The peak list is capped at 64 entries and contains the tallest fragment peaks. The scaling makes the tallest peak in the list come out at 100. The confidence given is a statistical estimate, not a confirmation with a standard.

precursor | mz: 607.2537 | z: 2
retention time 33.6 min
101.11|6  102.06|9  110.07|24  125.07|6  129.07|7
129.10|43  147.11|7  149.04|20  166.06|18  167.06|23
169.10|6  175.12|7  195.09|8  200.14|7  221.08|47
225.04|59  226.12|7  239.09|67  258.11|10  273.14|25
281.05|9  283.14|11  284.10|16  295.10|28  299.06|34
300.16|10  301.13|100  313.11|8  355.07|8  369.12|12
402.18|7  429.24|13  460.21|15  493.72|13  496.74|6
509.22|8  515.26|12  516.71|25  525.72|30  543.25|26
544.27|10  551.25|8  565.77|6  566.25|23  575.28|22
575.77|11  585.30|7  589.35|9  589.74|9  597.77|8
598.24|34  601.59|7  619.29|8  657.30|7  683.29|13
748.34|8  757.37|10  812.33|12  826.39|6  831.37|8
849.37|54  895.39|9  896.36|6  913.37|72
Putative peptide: YHTETEM[+15.9949]MR
ID confidence: low
Lower-ranked matches: YHTETEMM[+15.9949]R (low)
The peaks do not settle the modification site.
Labelled peaks (top candidate):
101.11|6[?]  102.06|9[E immonium]  110.07|24[H immonium]  125.07|6[?]  129.07|7[?]
129.10|43[?]  147.11|7[?]  149.04|20[?]  166.06|18[?]  167.06|23[?]
169.10|6[?]  175.12|7[y1]  195.09|8[?]  200.14|7[?]  221.08|47[?]
225.04|59[?]  226.12|7[?]  239.09|67[?]  258.11|10[?]  273.14|25[a2]
281.05|9[?]  283.14|11[?]  284.10|16[?]  295.10|28[?]  299.06|34[?]
300.16|10[?]  301.13|100[b2]  313.11|8[?]  355.07|8[?]  369.12|12[?]
402.18|7[b3]  429.24|13[?]  460.21|15[?]  493.72|13[y8-CH4SO++]  496.74|6[?]
509.22|8[?]  515.26|12[?]  516.71|25[y8-H2O++]  525.72|30[y8++]  543.25|26[?]
544.27|10[?]  551.25|8[?]  565.77|6[?]  566.25|23[?]  575.28|22[?]
575.77|11[?]  585.30|7[?]  589.35|9[?]  589.74|9[?]  597.77|8[?]
598.24|34[precursor-H2O++]  601.59|7[?]  619.29|8[y5-CH4SO]  657.30|7[?]  683.29|13[y5]
748.34|8[?]  757.37|10[?]  812.33|12[y6]  826.39|6[?]  831.37|8[?]
849.37|54[y7-CH4SO]  895.39|9[?]  896.36|6[y7-NH3]  913.37|72[y7]

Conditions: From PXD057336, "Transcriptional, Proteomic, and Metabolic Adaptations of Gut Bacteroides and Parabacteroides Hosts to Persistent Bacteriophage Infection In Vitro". The peptides result from digestion with trypsin. Instrument: Orbitrap Exploris 480; fragmentation: HCD.